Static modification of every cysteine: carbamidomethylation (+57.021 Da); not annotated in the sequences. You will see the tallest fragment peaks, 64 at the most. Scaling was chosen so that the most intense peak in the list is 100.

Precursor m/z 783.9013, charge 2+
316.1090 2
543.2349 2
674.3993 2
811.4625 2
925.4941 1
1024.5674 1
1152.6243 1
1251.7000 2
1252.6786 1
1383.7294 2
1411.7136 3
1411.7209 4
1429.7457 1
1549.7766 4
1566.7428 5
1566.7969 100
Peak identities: 316.1090 [y2], 543.2349 [y5], 674.3993 [b6], 811.4625 [b7], 925.4941 [b8], 1024.5674 [b9], 1152.6243 [b11], 1251.7000 [b12], 1383.7294 [a13], 1411.7209 [b13], 1566.7969 [p]
Candidate peptides:
- RGLAYIHNVAGVCH | probable, 90%
Molecular formula: C68H107N23O18S
Theoretical neutral mass: 1565.7885 Da
Error: -0.3 ppm
Observed mass: 1565.788 Da
Order not shown by the fragments: R1-I6, A10-G11

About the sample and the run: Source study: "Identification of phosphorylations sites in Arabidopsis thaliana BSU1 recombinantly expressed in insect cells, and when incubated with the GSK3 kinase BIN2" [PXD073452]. The sample under study is from Arabidopsis thaliana. Proteolysis: chymotrypsin.